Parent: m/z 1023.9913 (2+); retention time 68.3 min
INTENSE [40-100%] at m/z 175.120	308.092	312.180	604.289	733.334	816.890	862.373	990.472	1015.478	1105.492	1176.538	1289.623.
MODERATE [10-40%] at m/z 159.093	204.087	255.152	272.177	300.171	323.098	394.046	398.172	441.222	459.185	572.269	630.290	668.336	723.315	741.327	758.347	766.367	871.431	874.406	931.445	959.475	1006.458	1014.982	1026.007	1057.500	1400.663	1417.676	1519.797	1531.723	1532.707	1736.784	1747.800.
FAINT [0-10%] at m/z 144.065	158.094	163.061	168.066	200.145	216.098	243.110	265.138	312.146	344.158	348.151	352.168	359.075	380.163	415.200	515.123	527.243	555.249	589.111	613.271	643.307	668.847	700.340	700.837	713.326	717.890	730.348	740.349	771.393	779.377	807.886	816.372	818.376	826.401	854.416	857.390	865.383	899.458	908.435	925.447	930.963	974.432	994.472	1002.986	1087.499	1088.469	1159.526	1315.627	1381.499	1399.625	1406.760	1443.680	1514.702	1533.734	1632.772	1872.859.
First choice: WLDTNQLADKEEYEHR
How sure: almost certain, 99%
PTMs: none
Elemental formula: C89H131N25O31
Monoisotopic mass: 2045.9443 Da
Cleavages seen: 14 of 15
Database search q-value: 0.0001
Source protein: Heat shock 70 kDa protein cognate 4 (8027107, B7PAR6)
Protein positions: 580-595
Order not shown by the fragments: W1-L2
Ions assigned: y1 +R = 175.120, y2 +H = 312.180, y3 +E = 441.222, y4 +Y = 604.289, y5 +E = 733.334, y6 +E = 862.373, y7 +K = 990.472, y8 +D = 1105.492, y9 +A = 1176.538, y10 +L = 1289.623, y11 +Q = 1417.676, y12 +N = 1531.723, y12^2 = 766.367, y13 +T = 1632.772, y13^2 = 816.890, y14 +D = 1747.800, y14^2 = 874.406, b2 +WL = 300.171, b3 +D = 415.200, b5 +TN = 630.290, b6 +Q = 758.347, b7 +L = 871.431, b9 +AD = 1057.500, b12 +KEE = 1443.680, b15 +YEH = 1872.859, y1-NH3 = 158.094, y8-H2O = 1087.499, y8-NH3 = 1088.469, y11-NH3 = 1400.663, y11-H2O^2 = 700.340, y11-NH3^2 = 700.837, y12-NH3 = 1514.702, y13-H2O^2 = 807.886, b5-NH3 = 613.271, b6-H2O = 740.349, b6-NH3 = 741.327, b7-NH3 = 854.416, b8-NH3 = 925.447, a2 = 272.177, precursor-H2O^2 = 1014.982, precursor-NH3^2 = 1015.478, internal TN = 216.098, internal NQ = 243.110, internal TNQ = 344.158, internal DTNQ = 459.185, imm W = 159.093

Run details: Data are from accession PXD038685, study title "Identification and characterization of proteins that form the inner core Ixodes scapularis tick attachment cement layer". Species listed for the study: Ixodes scapularis and Oryctolagus cuniculus. Laser-captured cement from skin cryosections extracted in urea buffer, reduced (TCEP), alkylated (iodoacetamide), trypsin-digested in solution; nanoflow reversed-phase C18 LC-MS/MS on Easy NanoLC II with Q Exactive, searched against tick and rabbit proteins. Recorded for this sample: extract: urea protein extract, trypsin digest. The digest was prepared with trypsin. The instrument in this experiment was Q Exactive HF.